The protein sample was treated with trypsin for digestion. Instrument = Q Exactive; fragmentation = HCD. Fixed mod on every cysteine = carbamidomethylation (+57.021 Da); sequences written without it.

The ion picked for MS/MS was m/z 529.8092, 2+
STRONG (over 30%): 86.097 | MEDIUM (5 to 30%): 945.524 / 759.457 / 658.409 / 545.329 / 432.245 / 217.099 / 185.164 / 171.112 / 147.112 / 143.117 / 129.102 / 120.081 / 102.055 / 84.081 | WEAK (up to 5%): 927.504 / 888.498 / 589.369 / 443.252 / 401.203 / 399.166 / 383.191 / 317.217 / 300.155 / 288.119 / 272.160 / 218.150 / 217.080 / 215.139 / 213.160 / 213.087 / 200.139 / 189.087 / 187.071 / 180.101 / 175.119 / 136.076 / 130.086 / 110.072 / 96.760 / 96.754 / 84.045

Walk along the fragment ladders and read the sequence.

Precursor: m/z 529.8092; charge: 2+; neutral mass: 1057.604 Da.

In the y series, reading runs from the C-terminus and begins at water plus a proton (19.018):
y1 147.112: +128.094 = K
y2 218.150: +71.038 = A
y3 317.217: +99.067 = V
y4 432.245: +115.028 = D
y5 545.329: +113.084 = L/I
y6 658.409: +113.080 = L/I
y7 759.457: +101.048 = T
y8 888.498: +129.041 = E
y9 945.524: +57.026 = G
From: last y ion; to: whole peptide (MH+); difference: 113.09 = L/I

b series read N-terminus first; origin at a proton (1.007):
b2 171.112: +170.105 = possibly A + V, or G + L/I (order not shown)
b3 300.155: +129.043 = E
b4 401.203: +101.048 = T

matched_peptide = LGETLLDVAK; calculated_mass = 1057.602 Da. The steps do not tell L from I, so the letters chosen there are not shown by the ladders.

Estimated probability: 99%
Ions assigned: y1 at 147.112 | y2 at 218.150 | y3 at 317.217 | y4 at 432.245 | y5 at 545.329 | y6 at 658.409 | y7 at 759.457 | y8 at 888.498 | y9 at 945.524 | b2 at 171.112 | b3 at 300.155 | b4 at 401.203 | y1-H2O at 129.102 | y1-NH3 at 130.086 | y2-H2O at 200.139 | y9-H2O at 927.504 | b4-H2O at 383.191 | a2 at 143.117 | a3 at 272.160 | internal-GE at 187.071 | internal-TL at 215.139 | internal-GET at 288.119 | internal-TLLD at 443.252 | imm E-H2O at 84.045 | imm K-NH3 at 84.081 | imm L/I at 86.097 | imm E at 102.055